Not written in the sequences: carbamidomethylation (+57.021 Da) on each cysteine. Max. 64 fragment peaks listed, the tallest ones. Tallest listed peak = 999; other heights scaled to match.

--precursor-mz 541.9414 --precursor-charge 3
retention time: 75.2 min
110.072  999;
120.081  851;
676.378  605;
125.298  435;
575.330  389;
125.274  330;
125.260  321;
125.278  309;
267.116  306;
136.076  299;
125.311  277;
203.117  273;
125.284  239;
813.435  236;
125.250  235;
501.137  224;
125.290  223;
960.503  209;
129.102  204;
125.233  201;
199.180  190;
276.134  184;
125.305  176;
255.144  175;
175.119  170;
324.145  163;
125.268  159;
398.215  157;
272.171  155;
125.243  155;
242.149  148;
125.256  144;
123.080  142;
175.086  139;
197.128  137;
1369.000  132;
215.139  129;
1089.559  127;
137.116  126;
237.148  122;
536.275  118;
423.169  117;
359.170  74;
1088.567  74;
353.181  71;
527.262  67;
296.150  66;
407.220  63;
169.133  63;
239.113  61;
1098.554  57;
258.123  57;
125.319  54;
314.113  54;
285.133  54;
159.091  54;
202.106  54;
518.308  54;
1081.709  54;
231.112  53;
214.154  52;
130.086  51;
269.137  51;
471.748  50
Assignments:
mz,ion
175.119,y1 +R
272.171,y2 +P
518.308,y4 +FV
575.330,y5 +G
676.378,y6 +T
813.435,y7 +H
407.220,y7^2
960.503,y8 +F
1088.567,y9 +Q
423.169,b3 +M(ox)FQ
255.144,y2-17
398.215,y7-18^2
471.748,y8-18^2
231.112,b2-64
359.170,b3-64
267.116,a2
169.133,int. VP-28
197.128,int. VP
214.154,int. QI-28
239.113,int. HT
242.149,int. QI
276.134,int. FQ
285.133,int. FH
110.072,Imm-H
120.081,Imm-F
Sequences that fit:
1. M(ox)FQIQFHTGFVPR, 99%
Modifications: oxidation on M1
Molecular formula: C76H110N20O18S
Calculated monoisotopic mass: 1622.8028 Da
Precursor mass error: -0.2 ppm
Intensity explained: 46%
Protein match: Cyclin-G-associated kinase (GAK, O14976)
Observed mass: 1622.802 Da

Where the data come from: The sample derives from Homo sapiens. Sample details: material: Burkitt lymphoma cells; extract: phosphotyrosine enrichment; method: Q Exactive LC-MS/MS. The enzyme used for digestion was trypsin. Fragmentation mode: HCD.